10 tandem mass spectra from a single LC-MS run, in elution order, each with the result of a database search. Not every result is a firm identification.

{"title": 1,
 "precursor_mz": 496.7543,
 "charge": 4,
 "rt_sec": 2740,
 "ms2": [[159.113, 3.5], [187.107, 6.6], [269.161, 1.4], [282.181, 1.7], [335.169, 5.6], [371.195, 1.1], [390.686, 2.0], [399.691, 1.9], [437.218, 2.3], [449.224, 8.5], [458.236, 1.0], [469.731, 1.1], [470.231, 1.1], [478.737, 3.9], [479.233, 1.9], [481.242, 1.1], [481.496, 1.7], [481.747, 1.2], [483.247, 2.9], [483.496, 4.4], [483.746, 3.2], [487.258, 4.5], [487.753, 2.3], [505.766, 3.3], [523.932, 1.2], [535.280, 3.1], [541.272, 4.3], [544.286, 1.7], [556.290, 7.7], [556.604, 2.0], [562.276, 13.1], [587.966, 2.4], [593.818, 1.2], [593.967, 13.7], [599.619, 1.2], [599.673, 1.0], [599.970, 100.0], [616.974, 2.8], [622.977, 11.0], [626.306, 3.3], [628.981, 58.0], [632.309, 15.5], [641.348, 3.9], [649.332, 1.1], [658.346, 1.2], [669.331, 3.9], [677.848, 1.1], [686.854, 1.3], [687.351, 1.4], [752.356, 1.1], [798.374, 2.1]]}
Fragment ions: 541.272 is y5, 669.331 is y7 +GA, 335.169 is y7++, 798.374 is y8 +E, 399.691 is y8++, 449.224 is y9++ +V, 505.766 is y10++ +I, 556.290 is y11++ +T, 371.195 is y11+++, 523.932 is y15+++, 562.276 is y16+++ +D, 599.970 is y17+++ +I, 628.981 is y18+++ +S, 187.107 is b2 +VS, 658.346 is b6, 437.218 is b8++ +NT, 544.286 is b10++ +TI, 593.818 is b11++ +V, 686.854 is b13++ +EG, 390.686 is y8-H2O++, 282.181 is b3-H2O, 478.737 is b9-H2O++, 479.233 is b9-NH3++, 535.280 is b10-H2O++, 649.332 is b12-H2O++, 677.848 is b13-H2O++, 159.113 is a2, 687.351 is b13++ M+1
Best hit: VSIDKDNTTIVEGAGEHAK
How sure: very strong, 99%
Next best: none in contention

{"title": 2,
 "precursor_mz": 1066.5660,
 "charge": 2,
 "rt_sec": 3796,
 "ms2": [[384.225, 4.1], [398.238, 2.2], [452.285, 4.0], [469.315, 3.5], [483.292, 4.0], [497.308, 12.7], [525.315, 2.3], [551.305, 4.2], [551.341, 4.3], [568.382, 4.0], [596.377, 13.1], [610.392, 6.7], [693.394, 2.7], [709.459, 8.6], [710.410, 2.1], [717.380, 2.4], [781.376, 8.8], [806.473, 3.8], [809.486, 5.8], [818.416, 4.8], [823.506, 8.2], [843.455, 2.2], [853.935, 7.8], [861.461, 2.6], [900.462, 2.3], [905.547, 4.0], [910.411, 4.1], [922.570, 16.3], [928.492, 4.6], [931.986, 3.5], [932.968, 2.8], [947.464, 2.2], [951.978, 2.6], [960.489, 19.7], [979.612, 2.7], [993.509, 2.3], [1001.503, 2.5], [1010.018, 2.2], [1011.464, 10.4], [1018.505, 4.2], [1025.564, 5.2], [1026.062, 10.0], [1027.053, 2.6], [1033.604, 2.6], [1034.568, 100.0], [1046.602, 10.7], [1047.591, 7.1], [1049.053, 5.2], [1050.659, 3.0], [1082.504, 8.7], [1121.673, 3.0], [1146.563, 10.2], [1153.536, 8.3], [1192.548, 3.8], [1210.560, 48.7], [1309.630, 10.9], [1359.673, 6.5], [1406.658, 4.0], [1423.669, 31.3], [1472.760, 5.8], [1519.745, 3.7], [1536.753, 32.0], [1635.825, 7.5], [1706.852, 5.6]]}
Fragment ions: 781.376 is y6, 910.411 is y7 +E, 1011.464 is y8 +T, 1082.504 is y9 +A, 1153.536 is y10 +A, 1210.560 is y11 +G, 1309.630 is y12 +V, 1423.669 is y13 +N, 1536.753 is y14 +I, 1635.825 is y15 +V, 818.416 is y15++, 1706.852 is y16 +A, 853.935 is y16++, 931.986 is y18++ +GV, 960.489 is y19++ +G, 1010.018 is y20++ +V, 497.308 is b6, 596.377 is b7 +V, 709.459 is b8 +I, 823.506 is b9 +N, 922.570 is b10 +V, 1121.673 is b13 +GAA, 993.509 is b20++, 717.380 is y6-CH4SO, 947.464 is y8-CH4SO, 1018.505 is y9-CH4SO, 1146.563 is y11-CH4SO, 1192.548 is y11-H2O, 1359.673 is y13-CH4SO, 1406.658 is y13-NH3, 1472.760 is y14-CH4SO, 928.492 is y19-CH4SO++, 951.978 is y19-NH3++, 1001.503 is y20-NH3++, 806.473 is b9-NH3, 905.547 is b10-NH3, 1033.604 is b12-NH3, 469.315 is a6, 568.382 is a7, 1034.568 is prec-CH4SO++, 384.225 is internal-INVG, 398.238 is internal-AVIN
Best hit: IVGGVAVINVGAATETEM[Oxidation]KEK
How sure: very strong, 99%
Next best: none in contention

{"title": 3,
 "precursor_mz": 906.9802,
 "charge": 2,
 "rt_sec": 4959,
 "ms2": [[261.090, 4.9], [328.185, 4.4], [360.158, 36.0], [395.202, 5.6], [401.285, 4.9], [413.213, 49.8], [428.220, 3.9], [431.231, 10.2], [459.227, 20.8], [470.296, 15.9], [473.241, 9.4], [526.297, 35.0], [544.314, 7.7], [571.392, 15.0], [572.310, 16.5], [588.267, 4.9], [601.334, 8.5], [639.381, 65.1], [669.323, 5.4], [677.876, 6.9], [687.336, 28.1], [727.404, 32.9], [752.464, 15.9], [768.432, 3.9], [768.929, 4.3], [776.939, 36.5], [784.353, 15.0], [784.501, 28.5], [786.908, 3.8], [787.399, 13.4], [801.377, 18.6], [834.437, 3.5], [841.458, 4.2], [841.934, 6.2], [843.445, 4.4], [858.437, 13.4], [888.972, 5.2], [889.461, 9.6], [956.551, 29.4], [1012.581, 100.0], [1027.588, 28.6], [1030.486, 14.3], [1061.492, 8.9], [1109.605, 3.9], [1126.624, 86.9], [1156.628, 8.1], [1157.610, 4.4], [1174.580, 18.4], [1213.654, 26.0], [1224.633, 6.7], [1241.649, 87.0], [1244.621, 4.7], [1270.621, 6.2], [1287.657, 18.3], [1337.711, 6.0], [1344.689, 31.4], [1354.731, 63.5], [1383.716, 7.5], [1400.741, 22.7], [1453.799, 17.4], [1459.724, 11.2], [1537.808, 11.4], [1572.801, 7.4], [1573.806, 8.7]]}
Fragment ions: 413.213 is y3 +HEK, 526.297 is y4 +I, 639.381 is y5 +L, 752.464 is y6 +I, 1012.581 is y8 +PY, 1126.624 is y9 +N, 1241.649 is y10 +D, 1354.731 is y11 +L, 677.876 is y11++, 1453.799 is y12 +V, 727.404 is y12++, 776.939 is y13++ +V, 841.458 is y14++ +E, 261.090 is b2 +ME, 360.158 is b3 +V, 459.227 is b4 +V, 572.310 is b5 +L, 687.336 is b6 +D, 801.377 is b7 +N, 1061.492 is b9 +PY, 1174.580 is b10 +I, 1287.657 is b11 +L, 1400.741 is b12 +I, 1537.808 is b13 +H, 395.202 is y3-H2O, 1109.605 is y9-NH3, 1224.633 is y10-NH3, 1337.711 is y11-NH3, 768.432 is y13-NH3++, 669.323 is b6-H2O, 784.353 is b7-NH3, 1383.716 is b12-NH3, 431.231 is a4, 544.314 is a5, 328.185 is internal-EVV, 768.929 is y13-NH3++ M+1
Best hit: MEVVLDNPYILIHEK
How sure: very strong, 99%
Next best: none in contention

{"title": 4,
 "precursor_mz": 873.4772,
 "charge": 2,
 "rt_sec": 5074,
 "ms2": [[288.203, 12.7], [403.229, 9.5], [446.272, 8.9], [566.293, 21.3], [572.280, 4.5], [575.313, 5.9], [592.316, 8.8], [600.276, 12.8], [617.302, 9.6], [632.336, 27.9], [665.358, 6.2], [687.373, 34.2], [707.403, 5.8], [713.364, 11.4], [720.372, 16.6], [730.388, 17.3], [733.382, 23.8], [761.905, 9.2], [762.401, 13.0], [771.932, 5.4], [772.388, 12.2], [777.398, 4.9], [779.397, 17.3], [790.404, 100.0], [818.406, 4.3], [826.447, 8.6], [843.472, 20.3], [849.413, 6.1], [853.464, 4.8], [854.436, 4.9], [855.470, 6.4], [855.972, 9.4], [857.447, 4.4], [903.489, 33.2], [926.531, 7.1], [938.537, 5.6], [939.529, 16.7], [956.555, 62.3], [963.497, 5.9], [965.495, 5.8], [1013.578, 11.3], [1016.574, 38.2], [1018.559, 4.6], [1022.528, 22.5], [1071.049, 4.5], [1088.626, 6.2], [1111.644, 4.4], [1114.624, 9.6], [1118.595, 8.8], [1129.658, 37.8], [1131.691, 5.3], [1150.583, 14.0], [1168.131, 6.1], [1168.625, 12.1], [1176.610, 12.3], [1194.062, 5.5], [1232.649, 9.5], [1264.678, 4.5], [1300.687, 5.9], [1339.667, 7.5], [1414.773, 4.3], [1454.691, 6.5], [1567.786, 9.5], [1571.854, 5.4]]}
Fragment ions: 288.203 is y2 +IR, 446.272 is y4 +SA, 575.313 is y5 +E, 632.336 is y6 +G, 733.382 is y7 +T, 790.404 is y8 +G, 903.489 is y9 +L, 1016.574 is y10 +L, 1129.658 is y11 +I, 707.403 is y14++ +NGI, 617.302 is b6, 730.388 is b7 +I, 843.472 is b8 +L, 956.555 is b9 +L, 1013.578 is b10 +G, 1114.624 is b11 +T, 1300.687 is b13 +GE, 1571.854 is b16 +SAI, 772.388 is y8-H2O, 1111.644 is y11-H2O, 600.276 is b6-NH3, 713.364 is b7-NH3, 826.447 is b8-NH3, 938.537 is b9-H2O, 939.529 is b9-NH3
Best hit: GFQNGIILLGTGESAIR
How sure: very strong, 99%
Next best: none in contention

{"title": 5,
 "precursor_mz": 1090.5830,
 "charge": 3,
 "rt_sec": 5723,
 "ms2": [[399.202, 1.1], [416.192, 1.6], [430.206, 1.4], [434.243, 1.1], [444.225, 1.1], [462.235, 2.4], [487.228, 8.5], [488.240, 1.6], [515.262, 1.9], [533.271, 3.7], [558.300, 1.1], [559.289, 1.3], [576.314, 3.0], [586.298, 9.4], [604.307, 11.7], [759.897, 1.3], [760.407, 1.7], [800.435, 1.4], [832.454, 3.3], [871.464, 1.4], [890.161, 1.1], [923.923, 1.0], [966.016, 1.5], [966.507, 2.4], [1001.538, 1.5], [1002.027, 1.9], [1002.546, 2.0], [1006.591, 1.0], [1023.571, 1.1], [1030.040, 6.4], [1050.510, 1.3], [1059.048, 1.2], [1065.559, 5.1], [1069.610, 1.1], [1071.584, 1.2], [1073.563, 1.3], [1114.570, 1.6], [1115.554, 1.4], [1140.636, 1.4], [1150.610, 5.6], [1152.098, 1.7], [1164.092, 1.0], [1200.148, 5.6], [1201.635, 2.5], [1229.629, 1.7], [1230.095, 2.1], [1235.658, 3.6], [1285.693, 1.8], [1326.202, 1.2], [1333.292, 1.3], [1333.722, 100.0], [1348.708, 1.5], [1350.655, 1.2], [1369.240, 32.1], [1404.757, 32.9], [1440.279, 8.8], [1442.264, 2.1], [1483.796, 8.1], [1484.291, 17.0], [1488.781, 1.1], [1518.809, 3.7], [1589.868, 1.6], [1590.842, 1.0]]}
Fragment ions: 1518.809 is y13, 759.897 is y13++, 1589.868 is y14 +A, 966.016 is y19++, 1001.538 is y20++ +A, 1030.040 is y21++ +G, 1065.559 is y22++ +A, 1150.610 is y24++ +VA, 1200.148 is y25++ +V, 1235.658 is y26++ +A, 1333.722 is y28++ +PV, 1369.240 is y29++ +A, 1404.757 is y30++ +A, 1440.279 is y31++ +A, 1483.796 is y32++ +S, 462.235 is b5, 533.271 is b6 +A, 604.307 is b7 +A, 800.435 is b9 +PV, 871.464 is b10 +A, 1069.610 is b12 +VV, 1140.636 is b13 +A, 444.225 is b5-H2O, 515.262 is b6-H2O, 586.298 is b7-H2O, 434.243 is a5, 576.314 is a7, 1484.291 is y32++ M+1
Best hit: FGVSAAAPVAVVAAGAGAAAAAPAEEKTEFDVILK
How sure: strong, 90%
Next best: none in contention

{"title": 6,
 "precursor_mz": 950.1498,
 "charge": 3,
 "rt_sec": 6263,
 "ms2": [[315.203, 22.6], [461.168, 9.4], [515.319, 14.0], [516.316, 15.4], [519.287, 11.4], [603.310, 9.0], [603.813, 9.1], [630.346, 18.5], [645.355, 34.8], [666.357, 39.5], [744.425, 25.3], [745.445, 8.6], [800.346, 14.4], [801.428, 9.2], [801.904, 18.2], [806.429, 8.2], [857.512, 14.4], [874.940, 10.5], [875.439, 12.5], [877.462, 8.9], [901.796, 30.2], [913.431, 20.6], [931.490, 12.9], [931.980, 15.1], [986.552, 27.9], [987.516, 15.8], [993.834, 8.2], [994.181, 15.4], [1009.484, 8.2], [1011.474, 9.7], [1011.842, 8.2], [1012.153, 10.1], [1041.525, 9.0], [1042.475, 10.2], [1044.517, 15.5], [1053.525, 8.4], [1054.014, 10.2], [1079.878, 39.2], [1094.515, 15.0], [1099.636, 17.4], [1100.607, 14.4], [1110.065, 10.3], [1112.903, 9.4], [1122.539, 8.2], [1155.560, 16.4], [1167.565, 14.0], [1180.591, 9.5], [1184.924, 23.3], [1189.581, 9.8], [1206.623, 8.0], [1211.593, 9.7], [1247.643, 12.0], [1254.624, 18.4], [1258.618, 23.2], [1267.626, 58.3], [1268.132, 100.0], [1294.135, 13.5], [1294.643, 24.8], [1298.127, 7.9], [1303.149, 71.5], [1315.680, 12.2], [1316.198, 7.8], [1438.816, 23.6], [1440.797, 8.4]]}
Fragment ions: 315.203 is y3 +APK, 515.319 is y5 +SI, 630.346 is y6 +D, 987.516 is y9 +DEI, 1247.643 is y11 +FI, 874.940 is b15++, 931.490 is b16++ +I, 1053.525 is b18++ +DE, 1110.065 is b19++ +I, 1167.565 is b20++ +D, 1267.626 is b22++ +SI, 1303.149 is b23++ +A, 1044.517 is b9-H2O, 1258.618 is b22-H2O++, 1294.135 is b23-H2O++, 1294.643 is b23-NH3++, 875.439 is b15++ M+1, 1268.132 is b22++ M+1
Best hit: EIFTNAEEKEPSIIFIDEIDSIAPK
How sure: strong, 90%
Next best: none in contention

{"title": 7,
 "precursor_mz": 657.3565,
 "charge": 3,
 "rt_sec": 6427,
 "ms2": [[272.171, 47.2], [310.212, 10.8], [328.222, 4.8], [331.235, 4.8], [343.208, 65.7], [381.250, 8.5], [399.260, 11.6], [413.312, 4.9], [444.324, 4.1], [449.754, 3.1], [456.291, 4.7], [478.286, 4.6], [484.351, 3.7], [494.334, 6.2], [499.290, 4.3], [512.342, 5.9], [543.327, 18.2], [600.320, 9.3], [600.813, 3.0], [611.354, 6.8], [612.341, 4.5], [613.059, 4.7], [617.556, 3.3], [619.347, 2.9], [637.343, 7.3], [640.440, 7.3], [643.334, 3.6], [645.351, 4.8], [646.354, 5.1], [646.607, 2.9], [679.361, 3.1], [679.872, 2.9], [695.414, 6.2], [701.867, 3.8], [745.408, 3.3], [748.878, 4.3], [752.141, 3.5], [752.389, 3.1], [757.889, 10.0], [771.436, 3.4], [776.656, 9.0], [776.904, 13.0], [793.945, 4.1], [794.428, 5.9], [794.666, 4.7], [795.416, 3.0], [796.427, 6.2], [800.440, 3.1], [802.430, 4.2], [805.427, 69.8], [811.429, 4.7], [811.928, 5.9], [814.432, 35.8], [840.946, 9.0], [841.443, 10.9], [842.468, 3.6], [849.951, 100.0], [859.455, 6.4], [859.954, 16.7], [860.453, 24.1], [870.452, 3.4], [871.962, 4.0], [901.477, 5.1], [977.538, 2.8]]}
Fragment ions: 272.171 is y2 +PR, 343.208 is y3 +A, 456.291 is y4 +I, 543.327 is y5 +S, 771.436 is y7 +ID, 871.962 is y16++, 695.414 is b7, 842.468 is b8 +F, 679.361 is y12-NH3++
Best hit: QVAPSIVFLDEIDSIAPR
How sure: strong, 90%
Next best: none in contention

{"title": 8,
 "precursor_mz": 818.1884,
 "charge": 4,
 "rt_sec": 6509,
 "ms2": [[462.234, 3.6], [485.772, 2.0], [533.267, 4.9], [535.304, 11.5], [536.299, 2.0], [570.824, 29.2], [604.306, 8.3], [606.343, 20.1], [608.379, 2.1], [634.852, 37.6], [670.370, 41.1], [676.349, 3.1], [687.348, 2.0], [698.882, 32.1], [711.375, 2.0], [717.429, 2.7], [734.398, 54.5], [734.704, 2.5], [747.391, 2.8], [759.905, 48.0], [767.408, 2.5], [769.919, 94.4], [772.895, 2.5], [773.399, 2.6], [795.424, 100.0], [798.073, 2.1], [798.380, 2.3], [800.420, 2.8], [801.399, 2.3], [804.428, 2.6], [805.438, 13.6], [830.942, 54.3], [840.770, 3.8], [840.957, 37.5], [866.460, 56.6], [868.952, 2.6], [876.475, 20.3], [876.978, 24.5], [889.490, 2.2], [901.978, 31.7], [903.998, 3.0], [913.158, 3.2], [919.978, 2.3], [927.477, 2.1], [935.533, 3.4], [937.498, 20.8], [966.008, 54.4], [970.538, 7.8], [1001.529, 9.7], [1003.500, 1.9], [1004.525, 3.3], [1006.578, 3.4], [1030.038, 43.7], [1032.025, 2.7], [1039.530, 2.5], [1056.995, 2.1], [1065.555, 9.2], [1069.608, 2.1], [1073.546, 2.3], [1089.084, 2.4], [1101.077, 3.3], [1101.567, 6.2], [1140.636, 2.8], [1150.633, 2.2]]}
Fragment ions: 711.375 is y12++, 759.905 is y13++ +P, 795.424 is y14++ +A, 830.942 is y15++ +A, 866.460 is y16++ +A, 901.978 is y17++ +A, 937.498 is y18++ +A, 966.008 is y19++ +G, 1001.529 is y20++ +A, 1030.038 is y21++ +G, 1065.555 is y22++ +A, 1101.077 is y23++ +A, 767.408 is y24+++ +V, 889.490 is y28+++, 913.158 is y29+++ +A, 462.234 is b5, 533.267 is b6 +A, 604.306 is b7 +A, 800.420 is b9 +PV, 970.538 is b11 +AV, 1069.608 is b12 +V, 1140.636 is b13 +A, 717.429 is y6-NH3
Best hit: FGVSAAAPVAVVAAGAGAAAAAPAEEKTEFDVILK
How sure: very strong, 99%
Next best: none in contention

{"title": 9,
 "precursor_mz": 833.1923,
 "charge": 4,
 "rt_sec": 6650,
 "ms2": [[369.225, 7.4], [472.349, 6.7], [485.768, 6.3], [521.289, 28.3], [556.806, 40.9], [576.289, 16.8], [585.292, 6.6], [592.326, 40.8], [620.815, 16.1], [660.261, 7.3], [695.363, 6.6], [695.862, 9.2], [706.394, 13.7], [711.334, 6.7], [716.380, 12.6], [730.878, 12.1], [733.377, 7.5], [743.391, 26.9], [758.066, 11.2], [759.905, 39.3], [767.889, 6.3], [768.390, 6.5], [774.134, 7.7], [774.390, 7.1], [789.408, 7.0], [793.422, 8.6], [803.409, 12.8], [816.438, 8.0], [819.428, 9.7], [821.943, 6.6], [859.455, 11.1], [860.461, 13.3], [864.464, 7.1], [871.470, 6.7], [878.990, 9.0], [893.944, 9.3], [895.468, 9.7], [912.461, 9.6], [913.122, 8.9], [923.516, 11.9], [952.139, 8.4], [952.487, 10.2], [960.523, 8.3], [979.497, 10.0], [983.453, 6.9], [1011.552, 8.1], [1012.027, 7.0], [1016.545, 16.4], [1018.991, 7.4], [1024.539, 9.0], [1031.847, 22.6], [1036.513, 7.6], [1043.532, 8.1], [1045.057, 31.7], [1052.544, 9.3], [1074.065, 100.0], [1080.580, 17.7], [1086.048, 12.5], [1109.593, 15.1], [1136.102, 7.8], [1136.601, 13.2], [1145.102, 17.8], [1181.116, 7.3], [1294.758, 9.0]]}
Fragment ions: 472.349 is y4, 1074.065 is y21++, 716.380 is y21+++, 1109.593 is y22++ +A, 1145.102 is y23++ +A, 871.470 is b10, 859.455 is y16-H2O++, 895.468 is y17-NH3++, 1136.102 is y23-H2O++, 1136.601 is y23-H2O++ M+1
Best hit: FGVSAAAPVAVAAAPAATAAAAATEEKTEFDVILK
How sure: weak, 60%
Next best: none in contention

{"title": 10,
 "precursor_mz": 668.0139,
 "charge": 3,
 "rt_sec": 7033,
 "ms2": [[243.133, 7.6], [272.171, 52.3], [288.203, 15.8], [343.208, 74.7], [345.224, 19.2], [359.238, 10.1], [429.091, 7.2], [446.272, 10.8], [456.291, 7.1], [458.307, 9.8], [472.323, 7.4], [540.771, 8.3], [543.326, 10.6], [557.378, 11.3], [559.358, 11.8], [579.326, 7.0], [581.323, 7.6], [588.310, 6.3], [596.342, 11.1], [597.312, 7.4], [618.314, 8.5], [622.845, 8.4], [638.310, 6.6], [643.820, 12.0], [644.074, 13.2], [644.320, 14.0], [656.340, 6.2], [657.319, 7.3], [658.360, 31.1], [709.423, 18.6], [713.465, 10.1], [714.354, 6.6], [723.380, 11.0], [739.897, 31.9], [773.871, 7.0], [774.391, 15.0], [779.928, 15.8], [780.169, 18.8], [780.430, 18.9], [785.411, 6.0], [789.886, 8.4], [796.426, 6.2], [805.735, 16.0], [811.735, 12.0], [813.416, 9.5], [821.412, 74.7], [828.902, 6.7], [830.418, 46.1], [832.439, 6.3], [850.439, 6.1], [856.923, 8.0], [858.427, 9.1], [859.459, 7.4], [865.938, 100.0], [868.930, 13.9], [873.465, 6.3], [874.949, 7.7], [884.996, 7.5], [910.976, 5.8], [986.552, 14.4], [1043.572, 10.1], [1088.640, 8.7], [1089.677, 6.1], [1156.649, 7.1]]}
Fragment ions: 272.171 is y2 +PR, 343.208 is y3 +A, 456.291 is y4 +I, 543.326 is y5 +S, 658.360 is y6 +D, 596.342 is b6, 709.423 is b7 +I, 638.310 is y11-H2O++
Best hit: QVSPAIIFMDEIDSIAPR
How sure: strong, 90%
Next best: none in contention

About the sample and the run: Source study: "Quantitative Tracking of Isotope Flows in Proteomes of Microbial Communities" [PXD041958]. Chemoautotrophic acid mine drainage biofilms grown in laboratory bioreactors with (15NH4)2SO4 as nitrogen source; whole-cell protein extract digested and analysed by LC-MS/MS on an LTQ Orbitrap Velos with Orbitrap MS2. The sample: organism: acid mine drainage microbial community; material: biofilm; time: time point 0; setting: laboratory bioreactor, 40 °C, aerobic. Digestion protease: trypsin. The spectra come from LTQ Orbitrap Velos, and fragmentation was by CID.